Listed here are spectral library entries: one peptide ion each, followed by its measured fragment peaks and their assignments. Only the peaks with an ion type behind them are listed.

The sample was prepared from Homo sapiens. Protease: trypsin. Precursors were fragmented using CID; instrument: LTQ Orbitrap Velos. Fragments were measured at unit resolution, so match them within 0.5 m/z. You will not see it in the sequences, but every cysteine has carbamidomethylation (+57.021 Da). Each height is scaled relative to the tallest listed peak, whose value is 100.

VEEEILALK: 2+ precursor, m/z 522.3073
201.09 17 a2
229.15 27 b2
260.23 6 y2
331.34 11 y3
358.30 6 b3
444.37 12 y4
487.35 8 b4
557.37 9 y5
600.36 10 b5
686.51 15 y6
687.45 5 y6 isotope
815.54 100 y7
816.51 24 y7 isotope
897.46 6 b8
944.53 9 y8
Match probability: 99%

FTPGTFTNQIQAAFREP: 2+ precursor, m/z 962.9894
401.28 5 y3
548.27 8 y4
549.32 3 y4 isotope
619.37 5 y5
620.41 2 y5 isotope
690.46 6 y6
691.50 2 y6 isotope
781.65 10 y14-H2O 2+
818.56 6 y7
819.53 3 y7 isotope
830.27 9 y15-H2O 2+
839.19 100 y15 2+
905.44 13 b16 2+
931.57 4 y8
932.58 2 y8 isotope
1059.56 2 y9
1107.67 3 b10
1173.60 3 y10
1235.72 3 b11
1236.75 2 b11 isotope
1274.69 5 y11
1275.70 3 y11 isotope
1306.68 3 b12
1377.74 3 b13
1378.67 2 b13 isotope
1506.82 2 b14-H2O
1524.83 2 b14
1525.77 2 b14 isotope
Match probability: 99%